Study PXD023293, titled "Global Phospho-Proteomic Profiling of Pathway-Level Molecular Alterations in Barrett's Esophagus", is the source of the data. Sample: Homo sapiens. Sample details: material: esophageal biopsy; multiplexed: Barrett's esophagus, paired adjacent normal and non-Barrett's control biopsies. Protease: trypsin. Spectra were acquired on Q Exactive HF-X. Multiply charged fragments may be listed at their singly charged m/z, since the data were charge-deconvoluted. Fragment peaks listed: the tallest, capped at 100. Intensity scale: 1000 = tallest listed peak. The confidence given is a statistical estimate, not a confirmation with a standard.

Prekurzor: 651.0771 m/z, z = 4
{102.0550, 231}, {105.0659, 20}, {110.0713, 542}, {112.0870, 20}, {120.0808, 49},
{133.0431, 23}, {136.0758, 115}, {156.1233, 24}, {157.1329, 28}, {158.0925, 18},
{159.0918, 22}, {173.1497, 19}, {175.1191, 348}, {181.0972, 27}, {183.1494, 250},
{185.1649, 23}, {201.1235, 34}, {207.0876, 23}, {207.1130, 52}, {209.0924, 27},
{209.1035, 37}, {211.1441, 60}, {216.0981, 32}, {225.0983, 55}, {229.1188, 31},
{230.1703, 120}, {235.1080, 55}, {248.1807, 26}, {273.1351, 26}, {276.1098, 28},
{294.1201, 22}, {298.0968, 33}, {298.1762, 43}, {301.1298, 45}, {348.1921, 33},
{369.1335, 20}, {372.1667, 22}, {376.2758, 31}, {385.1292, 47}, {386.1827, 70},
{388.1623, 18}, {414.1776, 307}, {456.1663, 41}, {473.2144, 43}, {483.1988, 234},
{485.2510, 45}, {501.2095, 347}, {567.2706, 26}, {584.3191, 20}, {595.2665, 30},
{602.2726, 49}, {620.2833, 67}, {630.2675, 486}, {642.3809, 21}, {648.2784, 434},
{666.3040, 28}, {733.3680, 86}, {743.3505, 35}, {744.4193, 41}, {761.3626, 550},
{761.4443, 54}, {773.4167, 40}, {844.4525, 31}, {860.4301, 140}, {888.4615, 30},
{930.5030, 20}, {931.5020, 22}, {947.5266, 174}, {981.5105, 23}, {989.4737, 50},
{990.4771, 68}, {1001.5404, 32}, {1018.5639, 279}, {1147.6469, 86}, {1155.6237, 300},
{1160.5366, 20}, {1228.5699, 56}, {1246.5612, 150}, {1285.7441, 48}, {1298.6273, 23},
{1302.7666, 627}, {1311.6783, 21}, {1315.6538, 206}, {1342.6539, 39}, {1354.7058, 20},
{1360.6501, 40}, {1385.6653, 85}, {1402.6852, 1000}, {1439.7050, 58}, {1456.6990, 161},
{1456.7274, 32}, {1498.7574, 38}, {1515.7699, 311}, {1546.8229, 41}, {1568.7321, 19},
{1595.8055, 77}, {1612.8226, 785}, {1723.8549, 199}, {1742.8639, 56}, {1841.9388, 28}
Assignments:
102.0550,immonium E
110.0713,immonium H
112.0870,immonium R-NH3
120.0808,immonium F
133.0431,immonium C(cam)
136.0758,immonium Y
158.0925,y1-NH3
159.0918,immonium W
175.1191,y1
183.1494,internal-PI-CO
201.1235,internal-IS
207.0876,internal-HS-H2O
207.1130,internal-SF-CO
209.1035,internal-HA
211.1441,internal-PI
225.0983,internal-HS
229.1188,internal-VE
230.1703,whole tag
235.1080,internal-SF
273.1351,internal-YH-CO
298.0968,internal-C(cam)H
298.1762,internal-PIS
301.1298,internal-YH
348.1921,internal-SFL
369.1335,internal-C(cam)HA
372.1667,internal-HSF
385.1292,internal-SC(cam)H
386.1827,a3
388.1623,internal-YHS
414.1776,b3
456.1663,internal-SC(cam)HA
473.2144,a4
483.1988,b4-H2O
485.2510,internal-HSFL
501.2095,b4
595.2665,internal-PISC(cam)H
620.2833,a5
630.2675,b5-H2O
648.2784,b5
666.3040,internal-PISC(cam)HA
733.3680,a6
743.3505,b6-H2O
744.4193,y4-NH3
761.3626,b6
761.4443,y4
773.4167,internal-WNK(tmt)D
860.4301,b7
930.5030,y5-NH3
931.5020,y5-NH3 isotope
947.5266,y5
989.4737,b8
1001.5404,y6-NH3
1018.5639,y6
1155.6237,y7
1298.6273,y8-NH3
1315.6538,y8
1385.6653,y9-NH3
1402.6852,y9
1515.7699,y10
1595.8055,y11-NH3
1612.8226,y11
1723.8549,y12-H2O
Candidates, best first: {"(ac)-AYHSFLVEPISC(cam)HAWNK(tmt)DR": 0.99}
Modified residues: acetylation on the N-terminus, carbamidomethylation on C12 and a TMT 6/10/11-plex tag on K17; Chemical formula: C115[13C]4H174N31[15N]O32S; Calculated monoisotopic mass: 2600.2797 Da; Share of listed intensity explained: 81%; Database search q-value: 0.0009; Protein: Actin-related protein 2/3 complex subunit 1B (ARPC1B, O15143)